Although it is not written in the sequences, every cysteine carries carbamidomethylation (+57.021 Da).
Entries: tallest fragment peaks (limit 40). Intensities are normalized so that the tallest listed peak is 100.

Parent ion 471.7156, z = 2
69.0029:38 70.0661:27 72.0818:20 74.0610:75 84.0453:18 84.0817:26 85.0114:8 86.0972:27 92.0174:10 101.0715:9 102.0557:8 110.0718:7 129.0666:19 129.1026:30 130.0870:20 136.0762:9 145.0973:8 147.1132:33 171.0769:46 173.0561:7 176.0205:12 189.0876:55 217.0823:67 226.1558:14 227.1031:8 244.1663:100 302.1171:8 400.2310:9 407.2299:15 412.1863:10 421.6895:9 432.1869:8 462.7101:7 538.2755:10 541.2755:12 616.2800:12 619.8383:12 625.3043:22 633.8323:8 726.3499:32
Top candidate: TDTSMYPK (near certain, 99%)
Modified residues: none; Molecular formula: C40H63N9O15S; Calculated monoisotopic mass: 941.4164 Da; Mass error: +0.2 ppm; Intensity explained: 63%; Taxon: Mus musculus; Precursor neutral mass: 941.417 Da
Ion assignments:
69.0029 38 ?
70.0661 27 imm P
72.0818 20 ?
74.0610 75 a(1)
84.0453 18 ?
84.0817 26 imm K-NH3
85.0114 8 ?
86.0972 27 ?
92.0174 10 ?
101.0715 9 ?
102.0557 8 ?
110.0718 7 ?
129.0666 19 ?
129.1026 30 y(1)-H2O
130.0870 20 y(1)-NH3
136.0762 9 imm Y
145.0973 8 ?
147.1132 33 y(1)
171.0769 46 ?
173.0561 7 ?
176.0205 12 ?
189.0876 55 a(2)
217.0823 67 b(2)
226.1558 14 y(2)-H2O
227.1031 8 ?
244.1663 100 y(2)
302.1171 8 ?
400.2310 9 ?
407.2299 15 y(3)
412.1863 10 y(7)-H2O++
421.6895 9 ?
432.1869 8 ?
462.7101 7 precursor-H2O++
538.2755 10 y(4)
541.2755 12 ?
616.2800 12 ?
619.8383 12 ?
625.3043 22 y(5)
633.8323 8 ?
726.3499 32 y(6)

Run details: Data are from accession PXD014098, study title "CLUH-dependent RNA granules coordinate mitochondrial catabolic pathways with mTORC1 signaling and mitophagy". Species sampled: Mus musculus. Protease for the digest: trypsin. Instrument = Q Exactive; fragmentation = HCD.